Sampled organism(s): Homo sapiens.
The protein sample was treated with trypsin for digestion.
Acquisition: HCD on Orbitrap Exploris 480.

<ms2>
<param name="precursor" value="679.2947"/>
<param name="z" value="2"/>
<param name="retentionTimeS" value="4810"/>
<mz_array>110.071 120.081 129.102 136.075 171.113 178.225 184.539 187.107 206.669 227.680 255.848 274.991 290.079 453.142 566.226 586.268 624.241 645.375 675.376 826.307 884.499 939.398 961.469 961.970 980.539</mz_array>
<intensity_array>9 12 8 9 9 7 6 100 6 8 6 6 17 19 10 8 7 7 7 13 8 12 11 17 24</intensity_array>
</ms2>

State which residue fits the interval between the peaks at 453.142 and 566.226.
With a residue mass of 113.084, leucine or isoleucine (L/I) matches the gap of 113.084.

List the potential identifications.
C(cam)EYLMELMTPA, probability 99%

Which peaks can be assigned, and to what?
187.11  y2
290.08  b2
453.14  b3
566.23  b4
826.31  b6
939.40  b7
136.08  Y immonium

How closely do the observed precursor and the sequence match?
Theory gives m/z 679.2955; the error is then -1.1 ppm.

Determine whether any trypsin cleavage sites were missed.
No missed sites.

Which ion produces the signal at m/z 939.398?
m/z 939.398 represents b7, namely the first 7 residues (CEYLMEL), charge 1+.